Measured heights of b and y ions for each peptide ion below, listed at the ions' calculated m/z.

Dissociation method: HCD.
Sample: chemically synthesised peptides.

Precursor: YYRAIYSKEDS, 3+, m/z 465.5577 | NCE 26
106.050 <70> <y1>
221.077 <20> <y2>
242.121 <20> <b3 2+>
277.640 <100> <b4 2+>
283.127 <20> <y5 2+>
327.134 <20> <b2>
334.182 <90> <b5 2+>
350.119 <20> <y3>
364.659 <170> <y6 2+>
415.713 <20> <b6 2+>
478.214 <120> <y4>
483.235 <40> <b3>
534.770 <320> <y9 2+>
554.272 <250> <b4>
565.246 <559> <y5>
587.798 <30> <b9 2+>
616.301 <999> <y10 2+>
645.312 <140> <b10 2+>
667.356 <410> <b5>
728.310 <480> <y6>
830.420 <30> <b6>

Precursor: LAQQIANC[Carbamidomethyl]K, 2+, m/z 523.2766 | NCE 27
147.113 <60> <y1>
185.128 <400> <b2>
303.157 <30> <y5 2+>
307.143 <200> <y2>
313.187 <280> <b3>
367.187 <20> <y6 2+>
421.186 <400> <y3>
431.216 <460> <y7 2+>
441.246 <230> <b4>
466.735 <140> <y8 2+>
492.223 <999> <y4>
554.330 <130> <b5>
605.308 <649> <y5>
625.367 <50> <b6>
733.366 <709> <y6>
739.410 <10> <b7>
861.425 <460> <y7>
932.462 <300> <y8>

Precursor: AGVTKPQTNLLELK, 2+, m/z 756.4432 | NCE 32
147.113 <150> <y1>
228.134 <160> <b3>
260.197 <190> <y2>
329.182 <280> <b4>
389.239 <50> <y3>
449.243 <50> <b9 2+>
457.277 <50> <b5>
502.324 <40> <y4>
505.785 <60> <b10 2+>
528.308 <100> <y9 2+>
562.327 <20> <b11 2+>
592.356 <80> <y10 2+>
626.848 <20> <b12 2+>
642.880 <70> <y11 2+>
682.388 <20> <b7>
720.925 <30> <y13 2+>
729.451 <20> <y6>
830.498 <50> <y7>
897.479 <40> <b9>
958.557 <30> <y8>
1010.563 <70> <b10>
1055.609 <999> <y9>
1123.647 <30> <b11>
1183.704 <70> <y10>
1252.690 <80> <b12>
1284.752 <60> <y11>
1365.774 <30> <b13>

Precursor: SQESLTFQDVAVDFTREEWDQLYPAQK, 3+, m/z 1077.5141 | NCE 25
216.098 <428> <b2>
345.140 <250> <b3>
432.173 <107> <b4>
443.261 <357> <y4>
545.257 <71> <b5>
606.325 <36> <y5>
646.304 <36> <b6>
847.467 <71> <y7>
905.942 <71> <y14 2+>
962.494 <36> <y8>
963.455 <214> <y15 2+>
1012.989 <143> <y16 2+>
1048.508 <250> <y17 2+>
1098.042 <143> <y18 2+>
1148.573 <36> <y9>
1155.556 <321> <y19 2+>
1219.585 <500> <y20 2+>
1293.119 <642> <y21 2+>
1343.643 <999> <y22 2+>
1400.185 <250> <y23 2+>
1443.701 <357> <y24 2+>
1508.222 <321> <y25 2+>

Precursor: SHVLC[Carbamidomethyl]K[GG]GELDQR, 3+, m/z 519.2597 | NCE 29
175.119 <110> <y1>
225.098 <789> <b2>
303.178 <999> <y2>
324.167 <539> <b3>
418.204 <320> <y3>
420.213 <100> <b6 2+>
437.251 <300> <b4>
448.724 <30> <b7 2+>
480.249 <90> <y7 2+>
513.245 <130> <b8 2+>
531.289 <569> <y4>
560.264 <200> <y8 2+>
569.787 <30> <b9 2+>
597.281 <230> <b5>
616.806 <160> <y9 2+>
627.301 <80> <b10 2+>
660.331 <310> <y5>
666.340 <160> <y10 2+>
717.353 <879> <y6>
839.419 <30> <b6>
896.441 <30> <b7>
959.490 <100> <y7>
1025.483 <30> <b8>
1119.521 <40> <y8>